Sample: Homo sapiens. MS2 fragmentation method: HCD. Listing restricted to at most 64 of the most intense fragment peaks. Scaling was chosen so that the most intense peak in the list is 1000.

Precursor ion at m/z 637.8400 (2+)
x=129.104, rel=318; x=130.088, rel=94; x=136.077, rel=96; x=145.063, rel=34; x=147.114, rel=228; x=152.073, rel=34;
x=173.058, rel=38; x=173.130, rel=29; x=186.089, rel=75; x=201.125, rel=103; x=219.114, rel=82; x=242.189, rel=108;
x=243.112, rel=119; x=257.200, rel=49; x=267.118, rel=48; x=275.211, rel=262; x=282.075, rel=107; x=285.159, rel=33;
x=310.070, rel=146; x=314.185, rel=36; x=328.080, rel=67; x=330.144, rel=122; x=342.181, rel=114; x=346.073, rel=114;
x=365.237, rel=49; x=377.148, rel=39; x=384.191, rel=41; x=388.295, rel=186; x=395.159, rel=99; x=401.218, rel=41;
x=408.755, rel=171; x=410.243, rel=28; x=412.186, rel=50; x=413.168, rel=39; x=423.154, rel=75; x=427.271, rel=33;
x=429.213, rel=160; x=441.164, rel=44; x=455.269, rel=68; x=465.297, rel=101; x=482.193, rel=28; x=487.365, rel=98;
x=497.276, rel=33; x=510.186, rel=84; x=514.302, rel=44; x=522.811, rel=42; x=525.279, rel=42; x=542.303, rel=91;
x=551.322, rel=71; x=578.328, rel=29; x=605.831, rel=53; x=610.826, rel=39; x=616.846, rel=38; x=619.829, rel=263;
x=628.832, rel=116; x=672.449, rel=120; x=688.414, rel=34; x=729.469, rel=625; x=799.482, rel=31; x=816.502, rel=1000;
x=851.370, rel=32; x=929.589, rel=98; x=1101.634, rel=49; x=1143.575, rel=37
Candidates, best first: {"(ac)-MGDLSGGQVLKK": "strong, 90%"}
Modifications: acetylation on the N-terminus | Molecular formula: C54H95N15O18S | Theoretical neutral mass: 1273.6700 Da | Explained intensity: 65% | Taxon: Homo sapiens | Order not fixed by the main ion series: G7-Q8
Ions assigned:
x=129.104, rel=318, id=y1-H2O; x=130.088, rel=94, id=y1-NH3; x=136.077, rel=96, id=n/a; x=145.063, rel=34, id=int. SG; x=147.114, rel=228, id=y1; x=152.073, rel=34, id=n/a;
x=173.058, rel=38, id=int. GD; x=173.130, rel=29, id=int. LS-CO; x=186.089, rel=75, id=int. GQ; x=201.125, rel=103, id=int. LS; x=219.114, rel=82, id=n/a; x=242.189, rel=108, id=int. LK;
x=243.112, rel=119, id=int. GGQ; x=257.200, rel=49, id=y2-H2O; x=267.118, rel=48, id=n/a; x=275.211, rel=262, id=y2; x=282.075, rel=107, id=n/a; x=285.159, rel=33, id=int. GQV;
x=310.070, rel=146, id=n/a; x=314.185, rel=36, id=n/a; x=328.080, rel=67, id=n/a; x=330.144, rel=122, id=int. SGGQ; x=342.181, rel=114, id=int. GGQV; x=346.073, rel=114, id=n/a;
x=365.237, rel=49, id=y7(2+); x=377.148, rel=39, id=n/a; x=384.191, rel=41, id=n/a; x=388.295, rel=186, id=y3; x=395.159, rel=99, id=n/a; x=401.218, rel=41, id=n/a;
x=408.755, rel=171, id=y8(2+); x=410.243, rel=28, id=n/a; x=412.186, rel=50, id=n/a; x=413.168, rel=39, id=n/a; x=423.154, rel=75, id=n/a; x=427.271, rel=33, id=n/a;
x=429.213, rel=160, id=n/a; x=441.164, rel=44, id=n/a; x=455.269, rel=68, id=n/a; x=465.297, rel=101, id=y9(2+); x=482.193, rel=28, id=n/a; x=487.365, rel=98, id=y4;
x=497.276, rel=33, id=n/a; x=510.186, rel=84, id=n/a; x=514.302, rel=44, id=y10-NH3(2+); x=522.811, rel=42, id=y10(2+); x=525.279, rel=42, id=n/a; x=542.303, rel=91, id=n/a;
x=551.322, rel=71, id=y11(2+); x=578.328, rel=29, id=n/a; x=605.831, rel=53, id=n/a; x=610.826, rel=39, id=n/a; x=616.846, rel=38, id=n/a; x=619.829, rel=263, id=n/a;
x=628.832, rel=116, id=n/a; x=672.449, rel=120, id=y6; x=688.414, rel=34, id=n/a; x=729.469, rel=625, id=y7; x=799.482, rel=31, id=y8-NH3; x=816.502, rel=1000, id=y8;
x=851.370, rel=32, id=n/a; x=929.589, rel=98, id=y9; x=1101.634, rel=49, id=y11; x=1143.575, rel=37, id=n/a